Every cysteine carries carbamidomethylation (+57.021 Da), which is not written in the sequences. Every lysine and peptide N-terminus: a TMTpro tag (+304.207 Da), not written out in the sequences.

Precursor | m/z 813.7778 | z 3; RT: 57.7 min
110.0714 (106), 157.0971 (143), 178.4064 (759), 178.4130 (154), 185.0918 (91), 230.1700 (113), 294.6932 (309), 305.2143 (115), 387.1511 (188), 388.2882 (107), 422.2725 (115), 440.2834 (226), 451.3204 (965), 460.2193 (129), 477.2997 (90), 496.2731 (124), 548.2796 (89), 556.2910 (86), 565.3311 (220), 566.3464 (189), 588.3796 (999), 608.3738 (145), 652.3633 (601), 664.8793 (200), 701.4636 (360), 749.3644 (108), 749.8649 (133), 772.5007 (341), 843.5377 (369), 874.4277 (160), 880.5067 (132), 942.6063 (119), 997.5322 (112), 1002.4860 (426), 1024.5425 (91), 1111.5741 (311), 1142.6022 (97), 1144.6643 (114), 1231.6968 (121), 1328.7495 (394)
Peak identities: 451.32 = y1 +K; 588.38 = y2 +H; 294.69 = y2++; 701.46 = y3 +L; 772.50 = y4 +A; 843.54 = y5 +A; 422.27 = y5++; 942.61 = y6 +V; 1144.66 = y8 +SD; 1231.70 = y9 +S; 1328.75 = y10 +P; 664.88 = y10++; 1024.54 = y16++; 652.36 = b3 +SPY; 997.53 = b6 +PTF; 1111.57 = b7 +N; 157.10 = internal PS-CO; 185.09 = internal PS; 387.15 = internal PSSD; 460.22 = internal PTFN; 110.07 = imm(H); 305.21 = whole tag
What it could be:
1. SPYPTFNPSSDVAALHK [99%]
Theoretical neutral mass: 2438.3091 Da
Bonds covered: 12 of 16
Source protein: Annexin A1 (ANXA1, P04083)
Observed mass: 2438.312 Da
Termini: one end was not made by the enzyme

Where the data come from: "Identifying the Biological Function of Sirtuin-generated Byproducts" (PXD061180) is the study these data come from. The biological material was derived from Homo sapiens. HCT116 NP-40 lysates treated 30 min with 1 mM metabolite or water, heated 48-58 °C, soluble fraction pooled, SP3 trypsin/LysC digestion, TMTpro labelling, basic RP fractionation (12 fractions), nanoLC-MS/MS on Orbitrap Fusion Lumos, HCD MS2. Sample conditions: strain: HCT116; material: cell lysate; extract: soluble fraction after 48-58 °C heat gradient; multiplexed treatments: water control, O-acetyl-ADP-ribose, ADP-ribose, nicotinamide, NAD, AMP (1 mM each). The peptides result from digestion with trypsin. Acquisition details: instrument Orbitrap Fusion Lumos, fragmentation HCD.